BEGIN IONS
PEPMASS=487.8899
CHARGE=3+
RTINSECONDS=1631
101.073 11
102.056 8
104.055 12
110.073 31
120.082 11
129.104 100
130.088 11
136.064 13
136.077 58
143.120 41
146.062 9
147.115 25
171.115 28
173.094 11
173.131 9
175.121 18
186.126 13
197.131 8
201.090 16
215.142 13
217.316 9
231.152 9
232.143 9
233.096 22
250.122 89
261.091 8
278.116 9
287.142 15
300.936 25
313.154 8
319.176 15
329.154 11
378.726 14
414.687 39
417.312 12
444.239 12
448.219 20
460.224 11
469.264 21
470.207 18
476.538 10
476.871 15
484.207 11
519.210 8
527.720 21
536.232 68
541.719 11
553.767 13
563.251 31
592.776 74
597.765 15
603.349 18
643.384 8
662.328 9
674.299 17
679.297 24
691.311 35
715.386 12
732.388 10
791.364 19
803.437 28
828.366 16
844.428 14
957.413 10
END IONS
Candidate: NYLNEHQDESGR (confidence 99%)
Elemental formula: C59H88N20O24
Share of listed intensity explained: 46%
Backbone bonds with an ion: 11 of 11
Observed mass: 1460.648 Da
Annotation:
101.073 → immonium Q
102.056 → immonium E
110.073 → immonium H
136.077 → immonium Y
175.121 → y1
232.143 → y2
250.122 → a2
261.091 → b2-NH3
278.116 → b2
319.176 → y3
414.687 → y7^2+
448.219 → y4
470.207 → y8-H2O^2+
527.720 → y9-NH3^2+
536.232 → y9^2+
563.251 → y5
592.776 → y10^2+
674.299 → y11^2+
691.311 → y6
828.366 → y7
957.413 → y8

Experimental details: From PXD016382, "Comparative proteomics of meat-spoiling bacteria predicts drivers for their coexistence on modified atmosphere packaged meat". Sample conditions: material: bacterial cells; medium: meat simulation medium; time: exponential growth phase. Protein digestion was performed with trypsin. Mass spectrometer: Q Exactive HF-X. Fragmentation method: HCD.